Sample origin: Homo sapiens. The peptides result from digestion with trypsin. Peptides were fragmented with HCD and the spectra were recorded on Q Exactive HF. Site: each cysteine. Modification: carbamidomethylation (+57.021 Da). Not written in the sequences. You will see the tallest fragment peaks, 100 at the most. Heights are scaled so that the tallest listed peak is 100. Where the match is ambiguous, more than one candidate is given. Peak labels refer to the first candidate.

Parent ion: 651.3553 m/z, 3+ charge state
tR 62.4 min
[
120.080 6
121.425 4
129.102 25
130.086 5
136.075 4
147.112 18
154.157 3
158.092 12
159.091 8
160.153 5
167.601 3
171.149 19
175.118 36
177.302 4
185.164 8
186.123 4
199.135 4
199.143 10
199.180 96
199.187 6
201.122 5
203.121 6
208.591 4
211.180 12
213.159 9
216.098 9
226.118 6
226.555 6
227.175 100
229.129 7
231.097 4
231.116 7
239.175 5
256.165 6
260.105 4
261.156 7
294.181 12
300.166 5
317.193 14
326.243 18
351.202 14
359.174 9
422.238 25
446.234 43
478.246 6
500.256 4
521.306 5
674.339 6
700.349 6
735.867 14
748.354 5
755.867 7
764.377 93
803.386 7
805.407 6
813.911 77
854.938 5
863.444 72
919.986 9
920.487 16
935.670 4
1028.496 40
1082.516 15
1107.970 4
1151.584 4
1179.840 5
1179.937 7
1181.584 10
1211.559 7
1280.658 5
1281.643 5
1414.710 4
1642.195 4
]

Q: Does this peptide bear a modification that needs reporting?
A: The answer is no.

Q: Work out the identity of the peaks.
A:
175.118  y1
317.193  y3
446.234  y4
674.339  y6
803.386  y7
1028.496  y9
700.349  y12++
735.867  y13++
764.377  y14++
813.911  y15++
863.444  y16++
919.986  y17++
227.175  b2
326.243  b3
158.092  y1-NH3
229.129  y2-NH3
300.166  y3-NH3
755.867  y14-NH3++
854.938  y16-NH3++
199.180  a2
171.149  int. VV-CO
185.164  int. LV-CO
199.143  int. VV
213.159  int. LV
216.098  int. TN
226.118  int. PQ
256.165  int. VVG
920.487  y17++ isotope

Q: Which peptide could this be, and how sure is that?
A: ILVVGATNRPQEIDEAAR, 99%